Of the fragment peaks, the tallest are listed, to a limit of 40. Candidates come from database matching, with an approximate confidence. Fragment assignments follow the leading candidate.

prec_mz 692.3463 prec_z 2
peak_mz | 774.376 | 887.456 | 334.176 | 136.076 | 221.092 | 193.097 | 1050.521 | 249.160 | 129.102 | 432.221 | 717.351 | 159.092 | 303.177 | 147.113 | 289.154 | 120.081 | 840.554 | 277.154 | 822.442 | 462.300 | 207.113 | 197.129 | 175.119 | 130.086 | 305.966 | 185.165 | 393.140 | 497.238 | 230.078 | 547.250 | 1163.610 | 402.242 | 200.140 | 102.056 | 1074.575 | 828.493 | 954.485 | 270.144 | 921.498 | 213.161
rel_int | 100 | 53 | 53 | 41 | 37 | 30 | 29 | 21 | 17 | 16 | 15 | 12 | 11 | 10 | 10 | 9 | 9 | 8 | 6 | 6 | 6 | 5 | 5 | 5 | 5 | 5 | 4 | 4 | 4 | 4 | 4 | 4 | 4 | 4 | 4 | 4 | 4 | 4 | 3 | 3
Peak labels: [(102.056, "imm E"), (136.076, "imm Y"), (175.119, "y1"), (193.097, "a2"), (221.092, "b2"), (249.160, "internal YL-CO"), (277.154, "internal YL"), (303.177, "y3"), (334.176, "b3"), (432.221, "y4"), (497.238, "b4"), (547.250, "y5"), (717.351, "y7"), (774.376, "y8"), (887.456, "y9"), (1050.521, "y10"), (1163.610, "y11")]
Proposed sequence: GYLYIGGIDEAGR
Estimated confidence: near certain
Mods: none
Calculated mass: 1382.6830 Da
Mass error: -3.6 ppm
Explained intensity: 76%
Bonds covered: 9 of 12
Source protein: Ribonuclease HII (rnhB, Q18BC9)
Protein positions: 71-83
Observed mass: 1382.678 Da
Residues whose order the peaks leave open: G1-Y2, G7-I8, A11-G12

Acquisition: Species sampled: Clostridioides difficile 630. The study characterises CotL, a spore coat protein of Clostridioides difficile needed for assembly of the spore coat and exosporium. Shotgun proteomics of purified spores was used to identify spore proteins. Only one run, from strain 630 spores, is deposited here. Spore protein pellets in 8 M urea/100 mM NH4HCO3, sonicated, reduced (TCEP), alkylated (iodoacetamide), digested with Lys-C then trypsin, C18 desalted; nLC-1000 coupled to Q Exactive HF, DDA. Conditions of this sample: strain: 630; material: spores; extract: total spore proteins, urea 8 M. Digest: trypsin. Instrument: Q Exactive HF, HCD.